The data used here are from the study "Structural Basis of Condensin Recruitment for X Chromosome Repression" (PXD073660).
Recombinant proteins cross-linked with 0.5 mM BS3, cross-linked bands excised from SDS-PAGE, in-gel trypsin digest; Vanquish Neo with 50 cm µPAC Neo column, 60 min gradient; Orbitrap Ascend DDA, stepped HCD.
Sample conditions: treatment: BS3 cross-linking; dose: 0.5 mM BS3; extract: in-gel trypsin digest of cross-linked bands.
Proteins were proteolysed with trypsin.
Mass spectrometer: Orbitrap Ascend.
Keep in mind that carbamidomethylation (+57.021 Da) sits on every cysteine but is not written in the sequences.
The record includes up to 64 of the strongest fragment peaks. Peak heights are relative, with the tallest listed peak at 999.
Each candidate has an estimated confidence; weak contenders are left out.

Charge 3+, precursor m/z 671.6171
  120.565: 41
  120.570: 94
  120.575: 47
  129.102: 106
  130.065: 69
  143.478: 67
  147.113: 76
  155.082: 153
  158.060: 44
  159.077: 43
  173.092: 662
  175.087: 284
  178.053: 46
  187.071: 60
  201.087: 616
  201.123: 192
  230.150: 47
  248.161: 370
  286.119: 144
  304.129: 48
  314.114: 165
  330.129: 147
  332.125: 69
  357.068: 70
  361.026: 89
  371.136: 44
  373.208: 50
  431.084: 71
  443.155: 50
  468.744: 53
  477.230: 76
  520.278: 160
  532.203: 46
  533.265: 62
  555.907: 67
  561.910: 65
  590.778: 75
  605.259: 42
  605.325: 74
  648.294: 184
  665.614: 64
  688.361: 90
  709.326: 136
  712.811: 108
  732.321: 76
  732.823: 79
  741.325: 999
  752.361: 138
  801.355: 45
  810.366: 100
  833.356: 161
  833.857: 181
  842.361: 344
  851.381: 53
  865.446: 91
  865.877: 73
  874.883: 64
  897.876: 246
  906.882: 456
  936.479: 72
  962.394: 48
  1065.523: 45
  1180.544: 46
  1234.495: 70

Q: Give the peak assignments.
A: 147.113 y1, 248.161 y2, 477.230 y4, 605.325 y5, 752.361 y6, 865.446 y7, 936.479 y8, 468.744 y8(2+), 1065.523 y9, 533.265 y9(2+), 1180.544 y10, 590.778 y10(2+), 648.294 y11(2+), 712.811 y12(2+), 741.325 y13(2+), 842.361 y14(2+), 561.910 y14(3+), 906.882 y15(2+), 201.087 b2, 330.129 b3, 532.203 b4, 129.102 y1-H2O, 230.150 y2-H2O, 688.361 y6-CH4SO, 709.326 y13-CH4SO(2+), 732.321 y13-H2O(2+), 810.366 y14-CH4SO(2+), 833.356 y14-H2O(2+), 874.883 y15-CH4SO(2+), 897.876 y15-H2O(2+), 962.394 y16-H2O(2+), 173.092 a2, 665.614 parent-H2O(3+), 159.077 internal-GE-CO, 187.071 internal-GE, 304.129 internal-EW(ox)-CO, 314.114 internal-EW(ox)-H2O, 332.125 internal-EW(ox), 732.823 y13-H2O(2+) isotope, 833.857 y14-H2O(2+) isotope

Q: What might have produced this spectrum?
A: AEEW(ox)GEDDEAIM(ox)KNDTK (90%)